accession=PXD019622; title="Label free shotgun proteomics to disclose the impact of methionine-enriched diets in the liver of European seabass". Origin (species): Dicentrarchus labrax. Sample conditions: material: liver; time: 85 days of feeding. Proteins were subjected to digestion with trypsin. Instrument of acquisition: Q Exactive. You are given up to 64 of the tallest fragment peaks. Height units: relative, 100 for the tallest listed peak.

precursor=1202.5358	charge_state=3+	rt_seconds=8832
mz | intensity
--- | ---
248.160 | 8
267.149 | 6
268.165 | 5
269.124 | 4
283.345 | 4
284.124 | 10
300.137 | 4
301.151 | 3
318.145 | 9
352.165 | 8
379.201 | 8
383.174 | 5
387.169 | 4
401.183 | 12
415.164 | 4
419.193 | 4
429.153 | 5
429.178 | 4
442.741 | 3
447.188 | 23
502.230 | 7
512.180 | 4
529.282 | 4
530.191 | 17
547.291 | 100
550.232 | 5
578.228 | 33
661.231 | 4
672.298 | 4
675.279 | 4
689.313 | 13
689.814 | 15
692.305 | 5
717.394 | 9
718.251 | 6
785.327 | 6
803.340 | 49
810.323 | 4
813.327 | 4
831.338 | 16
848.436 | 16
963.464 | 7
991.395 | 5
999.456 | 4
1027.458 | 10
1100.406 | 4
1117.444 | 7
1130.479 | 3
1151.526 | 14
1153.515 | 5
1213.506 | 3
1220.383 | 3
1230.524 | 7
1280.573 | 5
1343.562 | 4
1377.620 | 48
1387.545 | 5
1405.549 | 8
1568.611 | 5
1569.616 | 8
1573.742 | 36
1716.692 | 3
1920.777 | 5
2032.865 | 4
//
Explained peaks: 248.160 y2, 268.165 GLP internal, 269.124 PNG internal, 284.124 PEG internal, 300.137 b3-H2O, 318.145 b3, 352.165 FFG internal, 379.201 y3, 401.183 PAMT internal, 415.164 PEGM internal, 419.193 a4, 429.153 PNGC(+57.02) internal, 429.178 b4-H2O, 447.188 b4, 529.282 y5-H2O, 530.191 PEGMD internal, 547.291 y5, 550.232 a5, 578.228 b5, 661.231 PEGMDM internal, 675.279 b6, 689.313 y13++, 689.814 y13++ isotope, 717.394 y7, 785.327 b7-H2O, 803.340 b7, 848.436 y8, 963.464 y9, 1151.526 y11, 1280.573 y12, 1377.620 y13, 1387.545 b13-H2O, 1405.549 b13, 1568.611 b14, 1569.616 b14 isotope, 1573.742 y15, 2032.865 b18
Best candidate: PGYEMPQPNGC(+57.02)SSYFFGLPVPEGMDMGIPAMTK
Certainty: very high, 99%
Mods: carbamidomethylation on C11; Monoisotopic mass: 3604.5845 Da; Explained intensity: 79%; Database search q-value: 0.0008; Protein match: Group XIIB secretory phospholipase A2-like protein (PLA2G12B, A0A172EAM2); Position in protein: 96-128; Taxon: Dicentrarchus labrax; Neutral mass: 3604.586 Da; Order not fixed by the main ion series: P1-Y3, P8-S13, F15-L18, P19-V20, G23-M24, G27-I28, P29-A30, T32-K33